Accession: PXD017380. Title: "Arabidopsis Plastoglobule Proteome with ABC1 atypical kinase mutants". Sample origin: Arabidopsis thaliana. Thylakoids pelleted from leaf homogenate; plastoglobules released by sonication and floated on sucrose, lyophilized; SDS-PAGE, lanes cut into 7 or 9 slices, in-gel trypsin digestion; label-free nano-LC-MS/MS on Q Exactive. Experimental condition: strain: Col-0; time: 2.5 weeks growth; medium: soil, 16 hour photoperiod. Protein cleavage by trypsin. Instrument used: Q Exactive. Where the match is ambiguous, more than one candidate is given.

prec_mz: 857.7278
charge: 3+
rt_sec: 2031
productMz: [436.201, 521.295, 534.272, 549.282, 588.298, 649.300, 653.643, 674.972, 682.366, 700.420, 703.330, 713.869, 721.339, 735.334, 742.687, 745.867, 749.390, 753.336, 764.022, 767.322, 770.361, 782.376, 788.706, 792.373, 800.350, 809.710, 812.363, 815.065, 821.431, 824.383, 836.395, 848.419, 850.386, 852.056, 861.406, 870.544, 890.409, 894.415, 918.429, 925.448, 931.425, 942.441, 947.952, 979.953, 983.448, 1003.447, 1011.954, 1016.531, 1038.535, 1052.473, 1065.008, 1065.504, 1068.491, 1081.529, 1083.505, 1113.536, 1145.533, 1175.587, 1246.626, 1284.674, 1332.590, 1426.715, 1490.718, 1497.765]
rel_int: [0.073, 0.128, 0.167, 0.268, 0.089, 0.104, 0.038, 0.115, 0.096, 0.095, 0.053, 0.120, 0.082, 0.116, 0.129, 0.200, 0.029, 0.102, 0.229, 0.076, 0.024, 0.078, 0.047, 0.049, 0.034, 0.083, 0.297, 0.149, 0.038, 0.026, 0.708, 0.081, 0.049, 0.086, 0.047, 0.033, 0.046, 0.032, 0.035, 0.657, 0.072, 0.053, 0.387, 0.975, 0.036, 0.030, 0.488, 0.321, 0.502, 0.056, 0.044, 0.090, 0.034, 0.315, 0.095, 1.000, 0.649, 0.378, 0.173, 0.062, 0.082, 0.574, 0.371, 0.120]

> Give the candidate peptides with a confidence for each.
* SGHPGLPM[+15.9949]GC[+57.0215]APM[+15.9949]AHILYDEVMR - near certain

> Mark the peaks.
436.20 (b5), 534.27 (y4), 549.28 (b6), 588.30 (y9²⁺), 649.30 (y5), 713.87 (y12-CH4SO²⁺), 745.87 (y12²⁺), 764.02 (y20³⁺), 767.32 (b15²⁺), 809.71 (y21³⁺), 812.36 (y6), 836.40 (parent-CH4SO³⁺), 850.39 (b9), 852.06 (parent-NH3³⁺), 861.41 (y14²⁺), 925.45 (y7), 979.95 (y17-CH4SO²⁺), 1003.45 (y17-NH3²⁺), 1011.95 (y17²⁺), 1038.54 (y8), 1068.49 (y18²⁺), 1113.54 (y20-CH4SO²⁺), 1145.53 (y20²⁺), 1175.59 (y9), 1246.63 (y10), 1332.59 (b14-CH4SO), 1426.72 (y12-CH4SO), 1490.72 (y12), 1497.77 (y13-CH4SO)